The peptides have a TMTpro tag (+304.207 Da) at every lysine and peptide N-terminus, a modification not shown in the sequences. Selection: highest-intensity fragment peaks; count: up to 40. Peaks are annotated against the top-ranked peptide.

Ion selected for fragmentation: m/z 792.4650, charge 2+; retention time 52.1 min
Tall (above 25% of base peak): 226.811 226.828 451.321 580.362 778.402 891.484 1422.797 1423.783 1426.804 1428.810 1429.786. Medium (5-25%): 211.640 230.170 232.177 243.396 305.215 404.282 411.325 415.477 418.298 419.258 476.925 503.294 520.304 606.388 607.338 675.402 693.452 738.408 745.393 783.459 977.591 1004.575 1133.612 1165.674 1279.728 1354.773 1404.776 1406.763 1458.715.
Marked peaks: y1 at 451.32 | y2 at 580.36 | y3 at 693.45 | y6 at 977.59 | y8 at 1165.67 | b1 at 419.26 | b2 at 520.30 | b3 at 607.34 | b5 at 778.40 | b6 at 891.48 | b7 at 1004.58 | b8 at 1133.61 | precursor-18^2+ at 783.46 | intact tag at 305.22
Shortlist:
1. NTSGNLIEK: confident, 99%
Modified residues: only the fixed ones; Molecular formula: C56[13C]14H120N14[15N]4O22; Monoisotopic mass: 1582.9176 Da; Share of listed intensity explained: 34%; Bond coverage: 7 of 8; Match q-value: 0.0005; Protein match: cytochrome-c oxidase (fixN, Q6MK05); Protein positions: 2-10; Measured neutral mass: 1582.915 Da; Residues whose order the peaks leave open: G4-N5

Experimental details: Taxon: Bdellovibrio bacteriovorus HD100. Sample conditions: strain: HD100 and K-12 MG1655; material: cell pellet; genotype: wild type; medium: Ca/HEPES buffer. The peptides come from proteins digested with trypsin. Measurements were performed with Orbitrap Fusion Lumos as the instrument.